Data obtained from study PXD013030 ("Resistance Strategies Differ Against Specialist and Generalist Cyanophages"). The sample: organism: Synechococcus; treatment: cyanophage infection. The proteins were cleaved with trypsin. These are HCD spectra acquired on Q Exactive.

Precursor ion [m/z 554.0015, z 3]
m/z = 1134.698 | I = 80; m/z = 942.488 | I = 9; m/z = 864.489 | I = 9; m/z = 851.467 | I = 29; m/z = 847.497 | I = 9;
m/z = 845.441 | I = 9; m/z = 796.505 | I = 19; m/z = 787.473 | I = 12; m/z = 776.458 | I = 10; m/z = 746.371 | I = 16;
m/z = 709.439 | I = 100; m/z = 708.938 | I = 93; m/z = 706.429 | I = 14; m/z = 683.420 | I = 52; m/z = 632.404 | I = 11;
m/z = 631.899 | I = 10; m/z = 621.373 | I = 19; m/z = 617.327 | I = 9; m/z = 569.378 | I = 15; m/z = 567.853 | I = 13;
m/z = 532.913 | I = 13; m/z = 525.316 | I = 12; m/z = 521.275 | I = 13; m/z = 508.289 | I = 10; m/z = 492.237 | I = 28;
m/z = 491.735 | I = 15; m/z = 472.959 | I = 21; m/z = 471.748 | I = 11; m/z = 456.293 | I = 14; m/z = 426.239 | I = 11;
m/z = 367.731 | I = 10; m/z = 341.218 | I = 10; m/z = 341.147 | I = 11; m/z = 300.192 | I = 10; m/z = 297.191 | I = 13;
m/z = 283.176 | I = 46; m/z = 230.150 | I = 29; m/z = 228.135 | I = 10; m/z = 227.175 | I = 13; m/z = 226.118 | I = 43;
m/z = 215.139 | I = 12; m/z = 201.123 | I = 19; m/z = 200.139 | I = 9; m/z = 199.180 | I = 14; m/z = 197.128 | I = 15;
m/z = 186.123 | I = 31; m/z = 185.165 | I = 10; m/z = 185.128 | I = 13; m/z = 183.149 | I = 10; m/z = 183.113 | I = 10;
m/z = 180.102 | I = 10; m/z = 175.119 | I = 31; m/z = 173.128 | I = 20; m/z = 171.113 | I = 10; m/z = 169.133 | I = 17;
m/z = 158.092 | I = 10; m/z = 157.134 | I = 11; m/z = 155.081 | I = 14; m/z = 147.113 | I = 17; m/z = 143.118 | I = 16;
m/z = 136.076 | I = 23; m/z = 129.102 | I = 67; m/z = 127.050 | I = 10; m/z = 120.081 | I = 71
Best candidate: GSVPGKPGALLNIRPAL (99%)
Calculated monoisotopic mass: 1658.9832 Da; Intensity explained: 43%; Backbone bonds with an ion: 8 of 16; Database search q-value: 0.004; Measured neutral mass: 1658.983 Da; Residues the ladder does not order: G1-V3, P4-G5, P7-L10, P15-L17
Identified fragments: 127.050 = b2-18 | 185.128 = y2-18 | 226.118 = b3-18 | 283.176 = int PGK | 300.192 = y3 | 341.218 = int LLN | 456.293 = y4 | 472.959 = y14^3 | 508.289 = b6-18 | 567.853 = y11^2 | 569.378 = y5 | 631.899 = y12^2 | 632.404 = y12^2 isotope | 683.420 = y6 | 708.938 = y14^2 | 709.439 = y14^2 isotope | 796.505 = y7 | 864.489 = b10 | 1134.698 = y11